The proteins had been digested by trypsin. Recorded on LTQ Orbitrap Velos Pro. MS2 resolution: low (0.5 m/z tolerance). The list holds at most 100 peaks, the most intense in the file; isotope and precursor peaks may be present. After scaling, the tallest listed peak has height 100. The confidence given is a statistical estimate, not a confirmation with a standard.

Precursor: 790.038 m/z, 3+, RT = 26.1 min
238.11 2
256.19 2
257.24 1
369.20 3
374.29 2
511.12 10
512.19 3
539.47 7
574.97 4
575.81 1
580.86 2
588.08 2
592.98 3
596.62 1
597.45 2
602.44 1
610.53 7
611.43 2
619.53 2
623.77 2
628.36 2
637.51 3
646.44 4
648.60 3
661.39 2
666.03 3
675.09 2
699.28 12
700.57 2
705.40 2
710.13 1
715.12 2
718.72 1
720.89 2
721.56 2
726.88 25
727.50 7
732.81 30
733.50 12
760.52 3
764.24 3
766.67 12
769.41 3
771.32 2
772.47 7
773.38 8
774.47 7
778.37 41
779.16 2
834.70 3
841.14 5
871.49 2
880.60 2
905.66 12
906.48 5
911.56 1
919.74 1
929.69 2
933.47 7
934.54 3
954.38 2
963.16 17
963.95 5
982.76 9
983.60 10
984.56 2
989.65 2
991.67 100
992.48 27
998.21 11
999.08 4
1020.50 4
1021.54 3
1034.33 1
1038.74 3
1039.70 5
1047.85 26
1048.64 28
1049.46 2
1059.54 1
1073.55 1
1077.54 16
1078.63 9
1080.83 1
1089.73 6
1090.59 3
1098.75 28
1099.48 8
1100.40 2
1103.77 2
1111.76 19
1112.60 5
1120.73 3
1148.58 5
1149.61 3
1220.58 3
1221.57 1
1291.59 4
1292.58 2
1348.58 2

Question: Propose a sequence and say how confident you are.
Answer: ATTIGDEDRNFAGSC[Carbamidomethyl]YVHVQK
Certainty: 99%
Other candidates: -

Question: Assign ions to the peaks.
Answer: 369.20: b_4-H2O, 374.29: y_3, 511.12: y_4 or y_8++, 574.97: y_10++, 646.44: b_12++, 648.60: y_11++, 699.28: y_18+++, 726.88: y_19-H2O+++, 732.81: y_19+++, 766.67: y_20+++, 773.38: y_6, 841.14: y_14++, 905.66: y_15++, 933.47: y_7, 934.54: y_7 M+1, 963.16: y_16++, 982.76: y_17-H2O++ or y_17-NH3++, 991.67: y_17++, 998.21: b_18++, 1020.50: y_8, 1021.54: y_8 M+1, 1047.85: b_19++ or y_18++, 1077.54: y_9, 1078.63: y_9 M+1, 1098.75: y_19++, 1111.76: b_20++, 1148.58: y_10, 1149.61: y_10 M+1, 1220.58: b_11, 1221.57: b_11 M+1, 1291.59: b_12, 1292.58: b_12 M+1

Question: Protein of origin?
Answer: Dye-decolorizing peroxidase (dyp, I6Y4U9), residues 162 to 182.

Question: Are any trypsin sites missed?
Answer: The count is 1, after R9.

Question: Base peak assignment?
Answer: For m/z 991.67, the assignment is y_17++: the last 17 residues (GDEDRNFAGSCYVHVQK), charge 2+.